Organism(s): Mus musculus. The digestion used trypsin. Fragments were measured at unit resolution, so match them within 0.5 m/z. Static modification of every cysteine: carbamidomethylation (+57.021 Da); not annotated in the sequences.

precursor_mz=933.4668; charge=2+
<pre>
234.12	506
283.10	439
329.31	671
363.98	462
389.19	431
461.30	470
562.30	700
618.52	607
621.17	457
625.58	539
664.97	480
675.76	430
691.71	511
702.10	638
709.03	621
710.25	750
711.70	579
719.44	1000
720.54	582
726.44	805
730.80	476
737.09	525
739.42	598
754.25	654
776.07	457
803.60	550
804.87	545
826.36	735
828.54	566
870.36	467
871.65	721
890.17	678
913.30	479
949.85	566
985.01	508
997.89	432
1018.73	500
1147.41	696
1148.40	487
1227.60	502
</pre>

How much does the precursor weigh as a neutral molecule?
1864.919 Da, found by subtracting 1.00728 from the m/z and multiplying the difference by 2.

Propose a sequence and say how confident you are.
KEMTNDEKNTITNLSK - 99%

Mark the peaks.
234.12 y2; 461.30 y4; 562.30 y5; 1018.73 y9; 1147.41 y10; 739.42 y13²⁺; 804.87 y14²⁺; 389.19 b3; 719.44 b6; 720.54 b6 M+1; 1148.40 y10 M+1

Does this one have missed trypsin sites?
2, located after K1 and K8.

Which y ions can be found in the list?
y2, y4, y5, y9, y10, y13 and y14.

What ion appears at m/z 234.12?
The peak at m/z 234.12 belongs to y2, i.e. the last 2 residues (SK), charge 1+.